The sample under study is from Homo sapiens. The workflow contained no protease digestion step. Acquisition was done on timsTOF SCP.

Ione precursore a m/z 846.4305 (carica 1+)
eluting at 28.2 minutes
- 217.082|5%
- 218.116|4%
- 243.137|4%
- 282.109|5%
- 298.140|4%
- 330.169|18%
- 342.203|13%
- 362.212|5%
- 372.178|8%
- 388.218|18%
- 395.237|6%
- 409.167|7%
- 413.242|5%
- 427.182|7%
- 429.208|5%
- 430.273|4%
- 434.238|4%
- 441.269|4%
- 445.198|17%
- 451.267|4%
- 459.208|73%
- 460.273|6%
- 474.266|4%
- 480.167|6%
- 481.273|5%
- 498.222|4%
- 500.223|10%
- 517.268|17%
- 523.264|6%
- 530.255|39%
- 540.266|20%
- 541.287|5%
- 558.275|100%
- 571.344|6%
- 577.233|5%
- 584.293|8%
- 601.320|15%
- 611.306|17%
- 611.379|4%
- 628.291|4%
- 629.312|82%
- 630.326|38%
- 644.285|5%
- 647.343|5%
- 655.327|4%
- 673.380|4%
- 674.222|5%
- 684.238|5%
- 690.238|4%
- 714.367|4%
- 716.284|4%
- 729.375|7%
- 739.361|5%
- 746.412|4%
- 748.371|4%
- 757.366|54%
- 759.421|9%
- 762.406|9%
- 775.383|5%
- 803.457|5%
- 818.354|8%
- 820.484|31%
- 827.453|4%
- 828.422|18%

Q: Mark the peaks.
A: y2 at 218.116; y4 at 388.218; y5 at 517.268; y6 at 630.326; b2 at 217.082; b3 at 330.169; b4 at 459.208; b5 at 558.275; b6 at 629.312; b7 at 757.366; y5-NH3 at 500.223; b5-H2O at 540.266; b6-H2O at 611.306; b7-H2O at 739.361; a6 at 601.320; a7 at 729.375; parent-H2O at 828.422; int(EI) at 243.137; int(IEV) at 342.203; int(EIE) at 372.178; int(IEVA) at 413.242

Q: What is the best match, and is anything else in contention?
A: SEIEVAQA
Probability correct: 99%
Not ruled out: none

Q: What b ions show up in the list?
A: b2, b3, b4, b5, b6 and b7.

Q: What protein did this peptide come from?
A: Microtubule-associated protein 4 (MAP4, P27816), residues 414 to 421.

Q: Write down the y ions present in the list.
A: y2, y4, y5 and y6.

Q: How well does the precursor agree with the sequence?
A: Theory gives m/z 846.4203; the error is then +12.0 ppm.